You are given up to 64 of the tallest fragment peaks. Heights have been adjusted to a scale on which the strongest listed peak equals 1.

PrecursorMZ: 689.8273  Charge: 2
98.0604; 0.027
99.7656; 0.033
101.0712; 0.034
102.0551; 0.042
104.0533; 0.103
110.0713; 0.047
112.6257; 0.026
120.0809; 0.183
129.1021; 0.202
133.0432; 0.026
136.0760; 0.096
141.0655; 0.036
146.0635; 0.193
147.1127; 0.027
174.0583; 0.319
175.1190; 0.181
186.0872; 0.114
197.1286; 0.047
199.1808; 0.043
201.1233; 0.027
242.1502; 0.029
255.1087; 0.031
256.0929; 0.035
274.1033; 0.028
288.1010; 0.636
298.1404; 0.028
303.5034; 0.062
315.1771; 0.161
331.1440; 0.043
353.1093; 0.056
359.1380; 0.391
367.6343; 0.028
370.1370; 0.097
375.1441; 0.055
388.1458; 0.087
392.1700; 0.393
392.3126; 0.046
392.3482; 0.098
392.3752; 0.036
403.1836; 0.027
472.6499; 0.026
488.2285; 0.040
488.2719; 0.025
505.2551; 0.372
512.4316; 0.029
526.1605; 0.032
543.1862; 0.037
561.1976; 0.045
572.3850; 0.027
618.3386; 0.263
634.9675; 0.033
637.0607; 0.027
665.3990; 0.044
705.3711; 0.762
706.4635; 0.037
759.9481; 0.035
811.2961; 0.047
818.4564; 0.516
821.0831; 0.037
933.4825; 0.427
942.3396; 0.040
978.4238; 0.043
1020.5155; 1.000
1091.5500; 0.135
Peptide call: (+42.01)-MNASDLSIIGC(+57.02)R (0.99)
PTMs: acetylation on the N-terminus and carbamidomethylation on C11 | Theoretical neutral mass: 1377.6381 Da | Precursor mass error: +1.4 ppm | Bond coverage: 10 of 11 | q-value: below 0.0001 | Protein: FFD domain-containing protein (A0A5K4F8M9) | Organism: Schistosoma mansoni | Precursor neutral mass: 1377.640 Da
Labelled peaks: imm(M) = 104.0533, imm(C(cam)) = 133.0432, a(1) = 146.0635, b(1) = 174.0583, y(1) = 175.1190, internal NA = 186.0872, internal LS = 201.1233, internal ASD-H2O = 256.0929, internal ASD = 274.1033, b(2) = 288.1010, a(3) = 331.1440, b(3) = 359.1380, y(3)-NH3 = 375.1441, internal NASD = 388.1458, y(3) = 392.1700, internal SDLS = 403.1836, y(4)-NH3 = 488.2285, y(4) = 505.2551, b(5)-H2O = 543.1862, b(5) = 561.1976, y(5) = 618.3386, y(6) = 705.3711, y(7) = 818.4564, y(8) = 933.4825, y(9) = 1020.5155, y(10) = 1091.5500

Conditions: Sample from Schistosoma mansoni. enzyme=trypsin.